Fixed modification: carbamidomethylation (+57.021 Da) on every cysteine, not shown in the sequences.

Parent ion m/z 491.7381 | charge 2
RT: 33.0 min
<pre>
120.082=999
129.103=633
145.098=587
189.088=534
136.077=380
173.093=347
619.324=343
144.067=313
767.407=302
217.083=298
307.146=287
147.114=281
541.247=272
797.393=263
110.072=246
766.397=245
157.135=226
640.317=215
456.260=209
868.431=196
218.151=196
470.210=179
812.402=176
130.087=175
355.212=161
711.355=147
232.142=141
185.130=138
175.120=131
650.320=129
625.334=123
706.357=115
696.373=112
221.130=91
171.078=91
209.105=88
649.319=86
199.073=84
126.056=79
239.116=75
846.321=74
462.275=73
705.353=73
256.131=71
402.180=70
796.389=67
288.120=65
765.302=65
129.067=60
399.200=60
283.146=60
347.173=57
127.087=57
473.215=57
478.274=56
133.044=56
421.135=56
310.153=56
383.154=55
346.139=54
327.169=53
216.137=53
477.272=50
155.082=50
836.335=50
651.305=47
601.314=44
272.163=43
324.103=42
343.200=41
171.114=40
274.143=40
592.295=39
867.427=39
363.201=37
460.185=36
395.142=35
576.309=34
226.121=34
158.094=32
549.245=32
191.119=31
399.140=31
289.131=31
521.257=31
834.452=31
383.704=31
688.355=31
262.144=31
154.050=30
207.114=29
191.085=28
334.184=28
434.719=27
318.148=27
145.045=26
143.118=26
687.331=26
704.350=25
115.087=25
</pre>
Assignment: DTFYTHAK
Est. probability: 0.99
Not ruled out: nothing close
PTMs: none
Theoretical neutral mass: 981.4556 Da
Error: +6.2 ppm
Explained intensity: 41%
Cleavages seen: 6 of 7
Measured neutral mass: 981.462 Da
Fragment assignments: {"110.072": "H immonium", "120.082": "F immonium", "129.103": "y1-H2O", "130.087": "y1-NH3", "136.077": "Y immonium", "147.114": "y1", "189.088": "a2", "199.073": "b2-H2O", "217.083": "b2", "218.151": "y2", "310.153": "internal THA", "346.139": "b3-H2O", "355.212": "y3", "383.704": "y6++", "402.180": "internal YTH", "456.260": "y4", "473.215": "internal YTHA", "549.245": "internal FYTH", "601.314": "y5-H2O", "619.324": "y5", "766.397": "y6"}
Likely co-fragmented peptide: IAFGDSKDK (2+), giving b2 185.130, y2 262.144, y4 477.272, y5 592.295, y6 649.319, y7 796.389, y8 867.427

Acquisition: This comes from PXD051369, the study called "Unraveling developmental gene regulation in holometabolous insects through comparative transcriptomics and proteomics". Organism(s): Bombyx mori. Sample conditions: material: whole animal; time: egg, freshly laid (white); stage: egg. Enzyme used for proteolysis: trypsin. Acquired on Orbitrap Exploris 480 with HCD.